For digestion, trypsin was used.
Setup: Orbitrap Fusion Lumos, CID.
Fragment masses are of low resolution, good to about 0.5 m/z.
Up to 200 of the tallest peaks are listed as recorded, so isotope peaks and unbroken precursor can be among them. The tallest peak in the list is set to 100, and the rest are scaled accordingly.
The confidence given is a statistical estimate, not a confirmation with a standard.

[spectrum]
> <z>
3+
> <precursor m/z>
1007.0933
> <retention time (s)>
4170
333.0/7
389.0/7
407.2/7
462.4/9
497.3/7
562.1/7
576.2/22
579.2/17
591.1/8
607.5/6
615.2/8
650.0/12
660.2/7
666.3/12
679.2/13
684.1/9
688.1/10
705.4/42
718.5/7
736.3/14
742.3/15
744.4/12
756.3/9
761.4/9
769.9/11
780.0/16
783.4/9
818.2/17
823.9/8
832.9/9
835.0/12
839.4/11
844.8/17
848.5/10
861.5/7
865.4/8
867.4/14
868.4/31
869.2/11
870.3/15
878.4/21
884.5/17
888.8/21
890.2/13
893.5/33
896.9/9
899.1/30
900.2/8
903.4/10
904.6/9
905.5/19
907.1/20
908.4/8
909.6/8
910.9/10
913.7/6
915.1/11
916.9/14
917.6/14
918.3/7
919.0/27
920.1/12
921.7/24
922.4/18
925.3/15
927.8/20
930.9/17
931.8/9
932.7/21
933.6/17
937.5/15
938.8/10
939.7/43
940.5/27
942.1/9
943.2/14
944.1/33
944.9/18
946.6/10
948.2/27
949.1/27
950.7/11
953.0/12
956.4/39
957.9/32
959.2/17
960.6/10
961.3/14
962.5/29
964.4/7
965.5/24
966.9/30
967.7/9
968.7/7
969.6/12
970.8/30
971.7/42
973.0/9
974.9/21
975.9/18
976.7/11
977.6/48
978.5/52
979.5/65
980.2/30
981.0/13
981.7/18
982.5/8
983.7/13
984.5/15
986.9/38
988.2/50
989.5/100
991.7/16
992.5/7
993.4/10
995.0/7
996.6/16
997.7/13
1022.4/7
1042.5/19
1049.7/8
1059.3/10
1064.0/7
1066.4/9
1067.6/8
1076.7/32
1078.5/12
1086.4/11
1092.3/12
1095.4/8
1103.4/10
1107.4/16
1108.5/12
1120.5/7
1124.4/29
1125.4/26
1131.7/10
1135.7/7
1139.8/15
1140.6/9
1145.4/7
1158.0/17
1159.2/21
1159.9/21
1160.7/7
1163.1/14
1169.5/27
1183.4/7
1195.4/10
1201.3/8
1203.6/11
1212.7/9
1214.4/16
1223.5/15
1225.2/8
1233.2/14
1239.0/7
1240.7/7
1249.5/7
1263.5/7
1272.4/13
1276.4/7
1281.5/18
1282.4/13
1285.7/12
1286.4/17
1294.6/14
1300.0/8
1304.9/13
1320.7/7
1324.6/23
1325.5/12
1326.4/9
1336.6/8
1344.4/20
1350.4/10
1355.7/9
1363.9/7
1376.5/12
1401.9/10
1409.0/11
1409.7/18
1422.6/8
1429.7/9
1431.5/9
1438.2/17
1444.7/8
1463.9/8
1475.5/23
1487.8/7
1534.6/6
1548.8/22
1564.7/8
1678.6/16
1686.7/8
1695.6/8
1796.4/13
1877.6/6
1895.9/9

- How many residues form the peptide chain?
  26 residues.

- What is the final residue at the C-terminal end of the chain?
  It is lysine (K).

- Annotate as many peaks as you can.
  333.0 -> y3, 462.4 -> y4, 576.2 -> y5, 705.4 -> y6, 848.5 -> b15++, 868.4 -> y7, 869.2 -> y7 isotope, 899.1 -> b16++, 937.5 -> b9, 939.7 -> b17-H2O++, 977.6 -> y16++, 996.6 -> y8, 997.7 -> y8 isotope, 1066.4 -> b10, 1076.7 -> b19++, 1124.4 -> y9, 1125.4 -> y9 isotope, 1158.0 -> b20++, 1223.5 -> y10, 1285.7 -> y22++, 1324.6 -> y11, 1325.5 -> y11 isotope, 1409.7 -> y24++, 1475.5 -> b13, 1487.8 -> y12, 1695.6 -> b15, 1895.9 -> b17

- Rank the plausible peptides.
  NSM[+15.9949]TFSGPVEDM[+15.9949]FGYTVQQYENEEGK [almost certain]

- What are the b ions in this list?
  b9, b10, b13, b15, b16, b17, b19 and b20.